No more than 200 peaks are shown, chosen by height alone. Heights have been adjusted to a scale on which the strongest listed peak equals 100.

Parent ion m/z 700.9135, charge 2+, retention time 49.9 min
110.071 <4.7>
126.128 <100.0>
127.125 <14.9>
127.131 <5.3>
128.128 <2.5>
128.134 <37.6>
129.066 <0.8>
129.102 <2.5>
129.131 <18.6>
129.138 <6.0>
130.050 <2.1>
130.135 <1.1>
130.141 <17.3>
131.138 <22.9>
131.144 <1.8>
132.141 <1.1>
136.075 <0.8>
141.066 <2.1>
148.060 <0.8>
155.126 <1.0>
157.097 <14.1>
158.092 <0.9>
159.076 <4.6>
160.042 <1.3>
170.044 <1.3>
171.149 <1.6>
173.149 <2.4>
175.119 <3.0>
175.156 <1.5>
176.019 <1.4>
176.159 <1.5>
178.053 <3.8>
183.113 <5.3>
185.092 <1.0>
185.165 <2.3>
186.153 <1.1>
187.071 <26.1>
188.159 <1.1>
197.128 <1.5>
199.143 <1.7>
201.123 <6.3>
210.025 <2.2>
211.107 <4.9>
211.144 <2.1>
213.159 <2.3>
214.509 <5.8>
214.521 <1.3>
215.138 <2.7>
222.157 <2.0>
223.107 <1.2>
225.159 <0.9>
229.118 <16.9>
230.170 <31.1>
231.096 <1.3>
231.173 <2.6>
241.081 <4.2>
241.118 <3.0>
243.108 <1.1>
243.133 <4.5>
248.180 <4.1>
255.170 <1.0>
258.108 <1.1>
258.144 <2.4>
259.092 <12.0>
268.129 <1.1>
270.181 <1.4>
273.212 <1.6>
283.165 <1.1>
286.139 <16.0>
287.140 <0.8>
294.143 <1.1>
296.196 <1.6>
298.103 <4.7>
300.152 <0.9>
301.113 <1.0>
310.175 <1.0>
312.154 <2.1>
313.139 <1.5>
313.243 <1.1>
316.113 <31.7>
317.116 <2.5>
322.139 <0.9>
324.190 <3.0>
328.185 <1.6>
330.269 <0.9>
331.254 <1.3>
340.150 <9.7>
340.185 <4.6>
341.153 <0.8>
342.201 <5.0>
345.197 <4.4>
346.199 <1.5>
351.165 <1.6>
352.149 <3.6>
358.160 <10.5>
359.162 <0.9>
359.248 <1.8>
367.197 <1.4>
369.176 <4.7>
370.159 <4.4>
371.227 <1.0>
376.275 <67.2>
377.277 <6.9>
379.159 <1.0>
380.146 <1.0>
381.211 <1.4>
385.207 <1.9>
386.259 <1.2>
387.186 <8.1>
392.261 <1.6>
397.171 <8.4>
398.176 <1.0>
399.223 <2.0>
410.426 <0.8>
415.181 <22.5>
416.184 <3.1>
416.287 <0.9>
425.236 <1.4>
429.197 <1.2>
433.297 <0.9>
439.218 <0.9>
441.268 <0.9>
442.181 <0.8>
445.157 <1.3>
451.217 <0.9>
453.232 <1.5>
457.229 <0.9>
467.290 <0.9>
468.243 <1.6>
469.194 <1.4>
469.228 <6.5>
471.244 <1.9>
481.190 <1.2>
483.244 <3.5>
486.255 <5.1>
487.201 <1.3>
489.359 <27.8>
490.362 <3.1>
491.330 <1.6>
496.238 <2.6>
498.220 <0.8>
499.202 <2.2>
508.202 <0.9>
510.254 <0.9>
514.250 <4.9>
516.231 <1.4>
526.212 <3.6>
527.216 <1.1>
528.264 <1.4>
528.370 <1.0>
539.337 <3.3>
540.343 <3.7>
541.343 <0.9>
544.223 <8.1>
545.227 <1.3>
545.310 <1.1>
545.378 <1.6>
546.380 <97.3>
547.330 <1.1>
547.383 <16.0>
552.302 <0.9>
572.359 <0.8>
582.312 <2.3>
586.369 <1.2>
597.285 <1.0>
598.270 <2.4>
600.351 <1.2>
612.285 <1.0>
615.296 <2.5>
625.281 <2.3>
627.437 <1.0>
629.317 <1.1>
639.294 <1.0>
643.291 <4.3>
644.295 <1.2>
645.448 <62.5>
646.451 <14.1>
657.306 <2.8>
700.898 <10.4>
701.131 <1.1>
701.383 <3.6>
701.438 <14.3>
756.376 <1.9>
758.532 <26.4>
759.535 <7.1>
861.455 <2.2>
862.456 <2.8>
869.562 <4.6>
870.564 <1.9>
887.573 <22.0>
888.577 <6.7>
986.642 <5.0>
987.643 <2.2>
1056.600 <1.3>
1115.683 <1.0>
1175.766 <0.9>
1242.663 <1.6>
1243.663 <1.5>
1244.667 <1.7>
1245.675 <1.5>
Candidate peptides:
* VGEEVEIVGIK(tmt) (very strong)
PTMs: a TMT 6/10/11-plex tag on K11
Molecular formula: C60[13C]4H110N13[15N]O20
Precursor error: -0.1 ppm
Matched intensity: 79%
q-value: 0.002
Precursor neutral mass: 1399.812 Da
Fragment matches:
tag reporter	126.128
y3	546.380
y1	376.275
y4	645.448
tag reporter	128.134
internal-GEE	316.113
tag ion	230.170
y2	489.359
y5	758.532
internal-GE	187.071
tag reporter	131.138
b4	415.181
y6	887.573
tag reporter	129.131
tag reporter	130.141
internal-EV	229.118
b3	286.139
y3 iso1	547.383
tag reporter	127.125
b2	157.097
y4 iso1	646.451
internal-EE	259.092
internal-EEV	358.160
internal-EEV-H2O	340.150
b4-H2O	397.171
a4	387.186
y5 iso1	759.535
y1 iso1	377.277
y6 iso1	888.577
internal-EV-CO	201.123
tag reporter	129.138
tag reporter	127.131
a5	486.255
y7	986.642
internal-VEI	342.201
internal-EV-H2O	211.107
b5	514.250
internal-GEE-H2O	298.103
internal-GE-CO	159.076
y6-H2O	869.562
internal-EI	243.133
b6	643.291
internal-EE-H2O	241.081
b4 iso1	416.184
y2 iso1	490.362
internal-VEI-H2O	324.190
internal-EI-CO	215.138
b5-H2O	496.238
tag ion iso1	231.173
tag reporter	128.128
internal-GEE iso1	317.116
a6	615.296
a3	258.144
b6-H2O	625.281
internal-IV	213.159
internal-IV-CO	185.165
y7 iso1	987.643
internal-EIVG	399.223
internal-EVEI	471.244
y6-H2O iso1	870.564
b7	756.376
y1-NH3	359.248
tag reporter	131.144
internal-IVG	270.181
internal-EE-CO	231.096
internal-EEVE	487.201
b6 iso1	644.295
tag reporter	130.135
b3-H2O	268.129
tag reporter iso1	132.141
y4-H2O	627.437
y8	1115.683
y3-H2O	528.370
b4-H2O iso1	398.176
internal-EEV iso1	359.162
internal-VEIV	441.268
internal-EEV-H2O iso1	341.153
b3 iso1	287.140

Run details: Protease: trypsin.